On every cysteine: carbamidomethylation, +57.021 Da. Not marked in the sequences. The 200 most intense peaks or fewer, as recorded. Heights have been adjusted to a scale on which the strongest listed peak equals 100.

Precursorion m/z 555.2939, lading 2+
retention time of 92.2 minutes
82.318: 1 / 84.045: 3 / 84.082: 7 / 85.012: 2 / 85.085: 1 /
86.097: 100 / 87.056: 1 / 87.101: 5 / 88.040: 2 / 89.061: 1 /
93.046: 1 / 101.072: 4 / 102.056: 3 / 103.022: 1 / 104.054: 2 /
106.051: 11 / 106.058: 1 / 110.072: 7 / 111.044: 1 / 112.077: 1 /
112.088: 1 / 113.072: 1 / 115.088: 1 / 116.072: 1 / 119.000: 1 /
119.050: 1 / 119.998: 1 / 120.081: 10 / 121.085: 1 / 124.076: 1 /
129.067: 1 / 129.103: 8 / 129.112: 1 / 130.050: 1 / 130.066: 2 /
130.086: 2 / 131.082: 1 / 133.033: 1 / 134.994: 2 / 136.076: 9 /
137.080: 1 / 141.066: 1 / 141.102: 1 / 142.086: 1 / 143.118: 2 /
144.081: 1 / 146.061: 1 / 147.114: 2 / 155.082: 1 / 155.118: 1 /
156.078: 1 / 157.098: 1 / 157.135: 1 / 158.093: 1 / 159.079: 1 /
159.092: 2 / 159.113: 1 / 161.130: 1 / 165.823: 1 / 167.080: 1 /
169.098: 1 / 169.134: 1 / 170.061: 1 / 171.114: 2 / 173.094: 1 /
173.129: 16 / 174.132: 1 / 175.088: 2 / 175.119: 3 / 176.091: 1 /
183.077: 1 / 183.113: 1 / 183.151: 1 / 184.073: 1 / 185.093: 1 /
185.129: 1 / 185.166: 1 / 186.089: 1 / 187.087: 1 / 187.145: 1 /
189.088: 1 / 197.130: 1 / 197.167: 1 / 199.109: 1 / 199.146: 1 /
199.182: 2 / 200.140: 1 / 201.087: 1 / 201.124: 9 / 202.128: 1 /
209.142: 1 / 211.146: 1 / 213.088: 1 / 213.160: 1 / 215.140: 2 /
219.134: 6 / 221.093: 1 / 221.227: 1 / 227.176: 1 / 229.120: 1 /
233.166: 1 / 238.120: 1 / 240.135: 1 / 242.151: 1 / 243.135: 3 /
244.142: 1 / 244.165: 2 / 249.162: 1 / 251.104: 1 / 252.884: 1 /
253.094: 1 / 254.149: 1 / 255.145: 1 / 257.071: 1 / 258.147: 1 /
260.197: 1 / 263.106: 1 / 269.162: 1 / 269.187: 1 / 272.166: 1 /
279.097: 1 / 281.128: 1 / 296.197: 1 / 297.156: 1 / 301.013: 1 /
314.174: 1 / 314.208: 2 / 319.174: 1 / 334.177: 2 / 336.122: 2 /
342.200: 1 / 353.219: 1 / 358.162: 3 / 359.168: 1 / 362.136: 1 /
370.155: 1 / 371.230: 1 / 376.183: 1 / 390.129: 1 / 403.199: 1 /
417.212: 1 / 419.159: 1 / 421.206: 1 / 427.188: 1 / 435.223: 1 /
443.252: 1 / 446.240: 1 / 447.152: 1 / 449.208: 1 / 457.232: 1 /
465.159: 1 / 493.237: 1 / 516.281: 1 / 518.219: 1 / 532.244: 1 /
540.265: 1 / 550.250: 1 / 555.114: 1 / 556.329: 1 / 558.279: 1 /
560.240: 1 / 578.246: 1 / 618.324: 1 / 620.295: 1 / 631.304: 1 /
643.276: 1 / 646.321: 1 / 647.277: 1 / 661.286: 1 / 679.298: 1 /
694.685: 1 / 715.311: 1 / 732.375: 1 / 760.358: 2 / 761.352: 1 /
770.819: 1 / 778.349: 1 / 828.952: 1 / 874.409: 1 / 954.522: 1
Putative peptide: TVLEDYGLLS
Match probability: 0.90
Calculated mass: 1108.5652 Da
Intensity explained: 59%
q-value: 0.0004
Protein match: 4-hydroxy-tetrahydrodipicolinate synthase (dapA, Q1PYF4)
Order taken from the database: T1-V2, Y6-G7
Assignments: 84.045 immonium E-H2O, 86.097 immonium L/I, 87.101 immonium L/I iso1, 88.040 y1-H2O, 102.056 immonium E, 106.051 y1, 136.076 immonium Y, 137.080 immonium Y iso1, 143.118 int GL-CO, 171.114 int GL, 173.129 a2, 174.132 a2 iso1, 183.113 b2-H2O, 185.166 int VL-CO, 199.182 int LL-CO, 201.124 b2, 202.128 b2 iso1, 213.160 int VL, 215.140 int LE-CO, 219.134 y2, 221.093 int YG, 227.176 int LL, 243.135 int LE, 251.104 int DY-CO, 279.097 int DY, 296.197 b3-H2O, 314.208 b3, 334.177 int YGL, 336.122 int DYG, 342.200 int VLE, 358.162 int LED, 359.168 int LED iso1, 371.230 y4-H2O, 443.252 b4, 457.232 int VLED, 465.159 int EDYG, 540.265 b5-H2O, 558.279 b5, 760.358 b7-H2O, 778.349 b7

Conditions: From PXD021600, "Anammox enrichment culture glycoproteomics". The study's record names Candidatus Kuenenia stuttgartensis and Candidatus Brocadia sapporoensis. Protease for the digest: trypsin. Note that the data were acquired on Q Exactive with HCD fragmentation.